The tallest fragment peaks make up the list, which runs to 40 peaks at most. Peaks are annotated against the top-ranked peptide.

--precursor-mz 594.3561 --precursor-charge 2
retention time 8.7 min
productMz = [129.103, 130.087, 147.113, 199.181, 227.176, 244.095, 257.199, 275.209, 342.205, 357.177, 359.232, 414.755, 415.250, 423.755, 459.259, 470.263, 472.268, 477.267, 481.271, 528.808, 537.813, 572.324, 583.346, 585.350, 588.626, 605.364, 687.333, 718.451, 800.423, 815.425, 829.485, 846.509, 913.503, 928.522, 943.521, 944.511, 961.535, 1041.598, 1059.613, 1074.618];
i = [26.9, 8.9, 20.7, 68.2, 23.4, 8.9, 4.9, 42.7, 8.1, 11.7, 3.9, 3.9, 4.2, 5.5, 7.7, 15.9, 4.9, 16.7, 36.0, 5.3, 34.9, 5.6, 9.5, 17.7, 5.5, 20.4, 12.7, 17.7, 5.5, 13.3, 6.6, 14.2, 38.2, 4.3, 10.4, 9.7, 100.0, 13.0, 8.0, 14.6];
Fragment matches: 147.113 = y1 | 275.209 = y2 | 477.267 = y4 | 605.364 = y5 | 718.451 = y6 | 846.509 = y7 | 423.755 = y7^2 | 961.535 = y8 | 481.271 = y8^2 | 1074.618 = y9 | 537.813 = y9^2 | 227.176 = b2 | 342.205 = b3 | 470.263 = b4 | 583.346 = b5 | 913.503 = b8 | 1041.598 = b9 | 129.103 = y1-H2O | 130.087 = y1-NH3 | 257.199 = y2-H2O | 459.259 = y4-H2O | 829.485 = y7-NH3 | 414.755 = y7-H2O^2 | 943.521 = y8-H2O | 944.511 = y8-NH3 | 472.268 = y8-H2O^2 | 528.808 = y9-H2O^2 | 199.181 = a2 | 585.350 = p-H2O^2 | 244.095 = internal-DQ | 357.177 = internal-IDQ
First choice: IIDQLKSDKK
Certainty: high, 99%
Chemical formula: C52H94N14O17 | Calculated monoisotopic mass: 1186.6921 Da | Share of listed intensity explained: 91% | Cleavages seen: 8 of 9 | Neutral mass: 1186.698 Da

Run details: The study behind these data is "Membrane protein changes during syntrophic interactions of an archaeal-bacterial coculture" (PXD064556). The study's record names Nitratidesulfovibrio vulgaris str. Hildenborough and Methanococcus maripaludis S2. Sample conditions: material: whole cells; medium: CCMA medium, anaerobic, 37 °C; time: stationary phase. Proteolysis was carried out with trypsin. Fragmentation was carried out by HCD, with Orbitrap Exploris 480 as the instrument.